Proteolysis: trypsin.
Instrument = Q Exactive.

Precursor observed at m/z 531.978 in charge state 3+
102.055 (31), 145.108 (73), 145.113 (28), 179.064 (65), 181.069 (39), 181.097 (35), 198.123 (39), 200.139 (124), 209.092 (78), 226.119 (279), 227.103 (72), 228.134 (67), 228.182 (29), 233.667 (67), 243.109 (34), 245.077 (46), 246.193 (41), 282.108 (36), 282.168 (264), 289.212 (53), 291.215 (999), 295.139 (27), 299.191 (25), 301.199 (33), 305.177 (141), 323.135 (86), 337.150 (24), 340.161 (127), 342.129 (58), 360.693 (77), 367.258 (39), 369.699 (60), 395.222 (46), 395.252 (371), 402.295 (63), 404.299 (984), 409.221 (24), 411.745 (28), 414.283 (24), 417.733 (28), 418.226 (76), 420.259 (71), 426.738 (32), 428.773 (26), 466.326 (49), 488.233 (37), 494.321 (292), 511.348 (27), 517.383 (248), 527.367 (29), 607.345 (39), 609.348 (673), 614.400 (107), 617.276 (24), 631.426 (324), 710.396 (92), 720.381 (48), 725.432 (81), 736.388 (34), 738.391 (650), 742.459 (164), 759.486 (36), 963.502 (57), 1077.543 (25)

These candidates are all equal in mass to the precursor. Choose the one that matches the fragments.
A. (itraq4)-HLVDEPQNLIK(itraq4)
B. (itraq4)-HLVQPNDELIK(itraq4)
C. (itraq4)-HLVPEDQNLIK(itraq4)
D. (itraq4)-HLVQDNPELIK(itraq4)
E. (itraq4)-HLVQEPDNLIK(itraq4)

Best fit: A
Matched b and y ions: 16 for A, 7 for B, 11 for C, 7 for D and 9 for E.

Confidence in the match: 99%
Annotated peaks:
291.22: y1+
404.30: y2+
517.38: y3+
631.43: y4+
759.49: y5+
428.77: y6++
282.17: b1+
395.25: b2+
494.32: b3+
609.35: b4+
305.18: b4++
738.39: b5+
369.70: b5++
418.23: b6++
963.50: b7+
1077.54: b8+
614.40: y4-NH3+
742.46: y5-NH3+
420.26: y6-NH3++
720.38: b5-H2O+
360.69: b5-H2O++
409.22: b6-H2O++
367.26: a2+
466.33: a3+
710.40: a5+
198.12: internal PQ-CO
200.14: internal NL-CO
209.09: internal EP-H2O
226.12: internal PQ
227.10: internal EP
228.13: internal NL
243.11: internal QN
245.08: internal DE
340.16: internal PQN
342.13: internal DEP
102.06: imm(E)
145.11: intact tag